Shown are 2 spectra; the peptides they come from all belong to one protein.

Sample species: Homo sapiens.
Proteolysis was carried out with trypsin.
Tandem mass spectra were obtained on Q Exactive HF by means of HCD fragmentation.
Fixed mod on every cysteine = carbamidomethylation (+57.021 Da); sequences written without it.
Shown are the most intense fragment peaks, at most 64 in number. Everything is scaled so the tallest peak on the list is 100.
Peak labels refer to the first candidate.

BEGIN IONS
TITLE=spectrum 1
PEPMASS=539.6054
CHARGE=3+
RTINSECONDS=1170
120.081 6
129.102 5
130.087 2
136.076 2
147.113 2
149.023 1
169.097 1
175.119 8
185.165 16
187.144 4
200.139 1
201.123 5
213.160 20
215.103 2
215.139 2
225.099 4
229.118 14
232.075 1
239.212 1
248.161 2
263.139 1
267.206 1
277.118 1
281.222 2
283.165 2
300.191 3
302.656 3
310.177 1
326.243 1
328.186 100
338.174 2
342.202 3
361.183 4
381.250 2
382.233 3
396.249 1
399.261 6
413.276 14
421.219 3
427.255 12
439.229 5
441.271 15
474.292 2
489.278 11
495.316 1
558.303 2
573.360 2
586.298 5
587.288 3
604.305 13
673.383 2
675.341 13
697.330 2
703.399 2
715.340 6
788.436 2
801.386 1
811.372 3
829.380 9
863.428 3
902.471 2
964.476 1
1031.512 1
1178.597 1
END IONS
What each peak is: 120.081 immonium F; 175.119 y(1); 225.099 b(2); 302.656 y(5)(2+); 338.174 y(6)(2+); 361.183 y(3); 421.219 b(4)-18; 439.229 b(4); 489.278 y(4); 558.303 a(5); 586.298 b(5); 604.305 y(5); 675.341 y(6); 697.330 b(6)-18; 715.340 b(6); 801.386 a(7); 811.372 b(7)-18; 829.380 b(7); 902.471 y(8); 1031.512 y(9)
Candidate: HSTIFENLAN(deam)KADR, probability 98%

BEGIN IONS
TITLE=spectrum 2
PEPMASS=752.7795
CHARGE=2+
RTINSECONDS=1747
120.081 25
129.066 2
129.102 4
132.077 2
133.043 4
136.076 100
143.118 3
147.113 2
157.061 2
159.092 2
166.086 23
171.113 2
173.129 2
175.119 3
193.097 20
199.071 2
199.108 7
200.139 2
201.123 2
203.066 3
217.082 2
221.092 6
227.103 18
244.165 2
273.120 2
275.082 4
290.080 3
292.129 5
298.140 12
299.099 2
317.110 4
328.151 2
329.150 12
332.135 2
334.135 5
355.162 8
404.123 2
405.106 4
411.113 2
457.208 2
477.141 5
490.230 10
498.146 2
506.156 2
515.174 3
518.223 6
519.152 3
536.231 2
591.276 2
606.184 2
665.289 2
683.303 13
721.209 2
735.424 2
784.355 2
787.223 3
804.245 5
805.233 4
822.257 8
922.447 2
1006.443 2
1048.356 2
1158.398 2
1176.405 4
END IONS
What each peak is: 120.081 immonium F; 129.066 int. AG; 133.043 immonium C(cam); 136.076 immonium Y; 166.086 y(1); 171.113 int. TP-28; 193.097 int. GY-28; 199.071 int. DT-18; 199.108 int. TP; 203.066 b(2); 217.082 int. DT; 221.092 int. GY; 227.103 int. PE; 275.082 int. NC; 290.080 int. CE; 292.129 int. AGY; 298.140 int. PEA; 299.099 b(3)-18; 317.110 b(3); 328.151 int. TPE; 329.150 y(2); 355.162 int. PEAG; 404.123 int. NCE; 405.106 int. CED; 457.208 y(4); 477.141 b(4); 506.156 int. CEDT; 518.223 int. PEAGY; 519.152 int. DNCE; 606.184 b(5); 665.289 y(6)-18; 683.303 y(6); 721.209 b(6); 784.355 y(7); 804.245 b(7)-18; 805.233 b(7)-17; 822.257 b(7); 1048.356 b(9); 1158.398 b(11)-18; 1176.405 b(11)
Candidate: SDNCEDTPEAGYF, probability 99%

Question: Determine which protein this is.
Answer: Serotransferrin (TF, P02787).

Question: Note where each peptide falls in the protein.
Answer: HSTIFENLANKADR (226-239), SDNCEDTPEAGYF (434-446).

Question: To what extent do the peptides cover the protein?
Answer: 4%, that is 27 of 698 residues.